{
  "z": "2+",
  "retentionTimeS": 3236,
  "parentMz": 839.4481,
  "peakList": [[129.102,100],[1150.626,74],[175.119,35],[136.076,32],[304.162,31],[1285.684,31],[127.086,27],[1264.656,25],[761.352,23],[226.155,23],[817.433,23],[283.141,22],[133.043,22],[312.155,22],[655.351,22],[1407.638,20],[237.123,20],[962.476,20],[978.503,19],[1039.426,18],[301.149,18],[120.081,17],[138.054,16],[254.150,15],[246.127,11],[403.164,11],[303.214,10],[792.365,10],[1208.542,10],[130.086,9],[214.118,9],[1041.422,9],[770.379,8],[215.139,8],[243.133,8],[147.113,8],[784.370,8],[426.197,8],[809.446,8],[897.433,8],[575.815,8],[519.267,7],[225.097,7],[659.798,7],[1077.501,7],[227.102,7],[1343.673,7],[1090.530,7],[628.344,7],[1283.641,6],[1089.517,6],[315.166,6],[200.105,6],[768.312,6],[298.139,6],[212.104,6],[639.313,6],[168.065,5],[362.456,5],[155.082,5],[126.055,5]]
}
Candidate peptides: {"VNSINPGIIDTHLER": "99%"}
Calculated monoisotopic mass: 1676.8846 Da; Precursor error: -1.7 ppm; Intensity explained: 27%; Backbone bonds with an ion: 8 of 14; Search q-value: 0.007; Order not fixed by the main ion series: V1-N2, P6-I9, T11-L13
Fragment annotation: 175.12 is y1, 304.16 is y2, 655.35 is y5, 770.38 is y6, 1150.63 is y10, 575.82 is y10(2+), 1264.66 is y11, 214.12 is b2, 301.15 is b3, 283.14 is b3-18, 315.17 is int NSI

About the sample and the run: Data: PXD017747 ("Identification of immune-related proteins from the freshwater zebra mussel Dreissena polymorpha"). Biological source: Dreissena polymorpha. The proteins underwent trypsin digestion. The instrument used was Q Exactive HF.